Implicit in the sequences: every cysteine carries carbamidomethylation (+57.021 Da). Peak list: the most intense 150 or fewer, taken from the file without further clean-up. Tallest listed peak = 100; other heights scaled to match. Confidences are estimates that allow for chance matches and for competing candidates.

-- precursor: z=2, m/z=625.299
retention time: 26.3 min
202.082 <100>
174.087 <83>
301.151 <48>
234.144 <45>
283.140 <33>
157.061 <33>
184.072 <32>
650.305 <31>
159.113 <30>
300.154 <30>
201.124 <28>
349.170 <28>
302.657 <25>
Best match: NSVEAVTAEDSK [90%]
Theoretical neutral mass: 1248.5834 Da
Intensity explained: 84%
Measured neutral mass: 1248.583 Da
Order taken from the database: N1-S2, E4-V6, T7-E9, S11-K12
Assigned peaks: a2 (174.087); b2-H2O (184.072); internal VT (201.124); b2 (202.082); y2 (234.144); b3-H2O (283.140); internal VEA (300.154); b3 (301.151); y3 (349.170); y6 (650.305)

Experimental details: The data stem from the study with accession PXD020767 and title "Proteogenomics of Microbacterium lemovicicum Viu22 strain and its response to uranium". The origin of the sample is Microbacterium sp. LEw-1055. Sample details: strain: Viu22. Protein cleavage by trypsin. Instrument | Q Exactive HF.